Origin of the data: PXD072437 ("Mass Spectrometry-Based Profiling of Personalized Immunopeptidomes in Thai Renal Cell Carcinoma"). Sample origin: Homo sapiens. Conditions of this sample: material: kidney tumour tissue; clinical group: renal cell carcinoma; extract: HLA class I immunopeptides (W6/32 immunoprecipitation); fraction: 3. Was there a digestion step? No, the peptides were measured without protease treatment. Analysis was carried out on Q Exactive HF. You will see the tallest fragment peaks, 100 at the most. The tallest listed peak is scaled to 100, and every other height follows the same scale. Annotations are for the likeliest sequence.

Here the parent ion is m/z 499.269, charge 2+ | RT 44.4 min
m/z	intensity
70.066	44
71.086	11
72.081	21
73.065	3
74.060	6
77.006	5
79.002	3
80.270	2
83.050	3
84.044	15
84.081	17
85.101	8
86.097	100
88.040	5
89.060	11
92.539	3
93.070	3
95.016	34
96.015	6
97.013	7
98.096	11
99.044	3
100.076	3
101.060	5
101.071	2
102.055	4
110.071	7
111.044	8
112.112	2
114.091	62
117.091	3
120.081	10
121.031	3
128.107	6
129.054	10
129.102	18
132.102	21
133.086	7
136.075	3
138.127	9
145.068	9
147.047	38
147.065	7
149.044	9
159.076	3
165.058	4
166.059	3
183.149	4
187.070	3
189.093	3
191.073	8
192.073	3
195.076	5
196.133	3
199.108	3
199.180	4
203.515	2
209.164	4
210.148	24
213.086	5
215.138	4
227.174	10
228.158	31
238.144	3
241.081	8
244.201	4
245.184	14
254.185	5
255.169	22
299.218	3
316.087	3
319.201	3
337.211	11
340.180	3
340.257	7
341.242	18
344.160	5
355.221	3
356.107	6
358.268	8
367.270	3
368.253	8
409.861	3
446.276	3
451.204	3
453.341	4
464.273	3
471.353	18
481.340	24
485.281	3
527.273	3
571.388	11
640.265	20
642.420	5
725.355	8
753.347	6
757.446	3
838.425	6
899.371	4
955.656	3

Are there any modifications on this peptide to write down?
Yes: cyclisation to pyroglutamate on the N-terminus.

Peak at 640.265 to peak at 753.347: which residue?
A residue mass of 113.084, that of leucine or isoleucine (L/I), matches the observed gap of 113.082.

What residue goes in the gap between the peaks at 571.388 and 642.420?
The interval measures 71.032 and matches alanine (A), residue mass 71.037.

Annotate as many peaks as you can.
84.04 a1, 86.10 immonium L/I, 88.04 immonium D, 101.07 immonium Q, 102.06 immonium E, 114.09 y1-H2O, 132.10 y1, 213.09 a2, 227.17 y2-H2O, 241.08 b2, 245.18 y2, 340.26 y3-H2O, 356.11 b3, 358.27 y3, 571.39 y5, 640.27 b6, 642.42 y6, 725.36 a7, 753.35 b7, 757.45 y7

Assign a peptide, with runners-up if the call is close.
[Gln->pyro-Glu]-QEDAGRILI [0.99]

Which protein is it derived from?
N-acetyl-D-glucosamine kinase (NAGK, Q9UJ70), residues 80 to 88.

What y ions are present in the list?
y1, y2, y3, y5, y6 and y7.

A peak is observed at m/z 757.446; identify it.
For m/z 757.446, the assignment is y7: the last 7 residues (DAGRILI), charge 1+.